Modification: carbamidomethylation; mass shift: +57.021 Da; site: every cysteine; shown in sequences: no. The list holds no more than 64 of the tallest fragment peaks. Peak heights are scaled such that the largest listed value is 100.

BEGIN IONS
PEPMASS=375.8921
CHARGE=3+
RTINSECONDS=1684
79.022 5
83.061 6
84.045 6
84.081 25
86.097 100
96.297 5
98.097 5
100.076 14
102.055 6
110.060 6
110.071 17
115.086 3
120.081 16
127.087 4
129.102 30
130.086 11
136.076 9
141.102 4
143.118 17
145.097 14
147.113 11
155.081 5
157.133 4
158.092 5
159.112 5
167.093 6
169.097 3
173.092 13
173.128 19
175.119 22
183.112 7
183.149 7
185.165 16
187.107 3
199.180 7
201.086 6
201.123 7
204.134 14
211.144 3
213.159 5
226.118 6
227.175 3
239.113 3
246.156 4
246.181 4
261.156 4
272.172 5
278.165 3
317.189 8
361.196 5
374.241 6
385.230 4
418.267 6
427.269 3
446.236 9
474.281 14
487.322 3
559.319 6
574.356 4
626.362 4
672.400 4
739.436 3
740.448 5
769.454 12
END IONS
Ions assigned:
y1: 175.119
y2: 246.156
y3: 317.189
y4: 446.236
y5: 559.319
y6: 672.400
y7: 769.454
y7(2+): 385.230
y1-NH3: 158.092
a2: 201.123
imm. E-H2O: 84.045
imm. K-NH3: 84.081
imm. L/I: 86.097
imm. E: 102.055
Peptide: LDKPLLEAAR
Confidence in the match: near certain, 99%
Error: -0.8 ppm | Backbone bonds with an ion: 7 of 9 | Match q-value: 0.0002 | Protein match: Spermidine/putrescine transport system permease protein PotB (potB, P0AFK4) | Organism: Escherichia coli | Residues the ladder does not order: L1-K3

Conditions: In terms of species, the sample is from Escherichia coli. The digesting enzyme was trypsin. The instrument was Q Exactive, and the fragmentation method was HCD.